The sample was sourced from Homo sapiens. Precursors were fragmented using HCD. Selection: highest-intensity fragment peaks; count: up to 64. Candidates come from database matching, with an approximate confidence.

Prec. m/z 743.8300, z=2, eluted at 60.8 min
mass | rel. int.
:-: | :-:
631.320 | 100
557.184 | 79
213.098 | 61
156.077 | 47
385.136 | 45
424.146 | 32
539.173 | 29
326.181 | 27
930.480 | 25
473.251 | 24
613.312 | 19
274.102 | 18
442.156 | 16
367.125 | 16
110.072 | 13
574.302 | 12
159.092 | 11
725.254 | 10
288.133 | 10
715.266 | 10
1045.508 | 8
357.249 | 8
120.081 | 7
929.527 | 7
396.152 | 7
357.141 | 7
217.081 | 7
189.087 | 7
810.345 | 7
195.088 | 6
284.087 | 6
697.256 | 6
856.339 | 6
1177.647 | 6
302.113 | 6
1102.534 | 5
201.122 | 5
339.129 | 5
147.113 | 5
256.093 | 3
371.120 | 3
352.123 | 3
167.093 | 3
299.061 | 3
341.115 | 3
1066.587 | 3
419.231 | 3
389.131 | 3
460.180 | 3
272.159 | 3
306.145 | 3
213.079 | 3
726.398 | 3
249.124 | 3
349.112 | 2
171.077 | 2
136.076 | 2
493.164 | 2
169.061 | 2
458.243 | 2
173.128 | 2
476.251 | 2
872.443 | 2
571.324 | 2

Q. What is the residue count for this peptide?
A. The peptide is 14 residues long.

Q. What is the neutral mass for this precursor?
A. The calculation (m/z − 1.00728) × 2 returns 1485.645 Da.

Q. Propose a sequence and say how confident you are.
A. (pyro)-QGDTGDWIGTFLGH
ID confidence: 0.90

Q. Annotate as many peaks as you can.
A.
156.077: y1
213.098: y2
326.181: y3
473.251: y4
574.302: y5
631.320: y6
930.480: y8
1045.508: y9
1102.534: y10
169.061: b2
284.087: b3
385.136: b4
442.156: b5
557.184: b6
195.088: y2-H2O
613.312: y6-H2O
726.398: y7-H2O
367.125: b4-H2O
424.146: b5-H2O
539.173: b6-H2O
725.254: b7-H2O
256.093: a3
357.141: a4
189.087: int DT-CO
217.081: int DT
249.124: int TF
272.159: int IGT
274.102: int GDT
288.133: int GTF-H2O
302.113: int DW
306.145: int GTF
389.131: int DTGD
419.231: int IGTF
458.243: int WIGT
460.180: int TGDW
110.072: Imm-H
120.081: Imm-F
159.092: Imm-W

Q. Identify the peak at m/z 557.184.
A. The peak at m/z 557.184 is b6: the first 6 residues (QGDTGD), charge 1+.

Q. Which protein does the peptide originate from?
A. Serine-threonine kinase receptor-associated protein (STRAP, Q9Y3F4), residues 45 to 58.

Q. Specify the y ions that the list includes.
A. y1, y2, y3, y4, y5, y6, y8, y9 and y10.